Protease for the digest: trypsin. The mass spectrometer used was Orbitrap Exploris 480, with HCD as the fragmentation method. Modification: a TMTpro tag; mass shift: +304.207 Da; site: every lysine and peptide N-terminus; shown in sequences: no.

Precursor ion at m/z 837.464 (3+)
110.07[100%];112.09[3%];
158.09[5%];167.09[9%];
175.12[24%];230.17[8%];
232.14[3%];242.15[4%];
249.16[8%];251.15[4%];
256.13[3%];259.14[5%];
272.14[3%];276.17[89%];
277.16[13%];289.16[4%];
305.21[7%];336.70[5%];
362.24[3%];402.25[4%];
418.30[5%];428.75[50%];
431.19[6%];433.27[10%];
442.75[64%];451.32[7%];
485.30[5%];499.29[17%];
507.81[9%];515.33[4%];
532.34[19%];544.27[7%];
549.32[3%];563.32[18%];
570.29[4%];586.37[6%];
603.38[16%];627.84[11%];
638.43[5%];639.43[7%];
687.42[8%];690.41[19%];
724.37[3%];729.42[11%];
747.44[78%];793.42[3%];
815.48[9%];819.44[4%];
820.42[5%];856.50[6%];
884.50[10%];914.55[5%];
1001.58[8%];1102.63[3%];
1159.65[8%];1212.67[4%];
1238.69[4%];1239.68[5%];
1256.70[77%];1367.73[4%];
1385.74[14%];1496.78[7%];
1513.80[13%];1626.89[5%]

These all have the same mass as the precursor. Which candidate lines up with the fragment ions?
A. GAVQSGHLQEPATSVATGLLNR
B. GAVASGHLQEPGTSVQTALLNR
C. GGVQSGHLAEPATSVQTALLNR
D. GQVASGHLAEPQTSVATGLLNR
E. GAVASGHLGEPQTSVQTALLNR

The answer is B, GAVASGHLQEPGTSVQTALLNR. b and y ions matched: 9 for A, 26 for B, 11 for C, 11 for D and 21 for E.

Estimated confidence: 0.99
Peak identities: y1 (175.12); y2 (289.16); y3 (402.25); y4 (515.33); y5 (586.37); y6 (687.42); y7 (815.48); y8 (914.55); y9 (1001.58); y10 (1102.63); y11 (1159.65); y12 (1256.70); y13 (1385.74); y14 (1513.80); y15 (1626.89); b1 (362.24); b2 (433.27); b3 (532.34); b4 (603.38); b5 (690.41); b6 (747.44); b7 (884.50); b7²⁺ (442.75); b8²⁺ (499.29); b9²⁺ (563.32); b10²⁺ (627.84); y1-NH3 (158.09); y2-NH3 (272.14); y12-H2O (1238.69); y12-NH3 (1239.68); y13-H2O (1367.73); y14-NH3 (1496.78); b6-H2O (729.42); a7 (856.50); int LQ (242.15); int HL (251.15); int PGT (256.13); int PGTSVQ (570.29); immonium H (110.07); immonium R-NH3 (112.09); cleaved tag (305.21)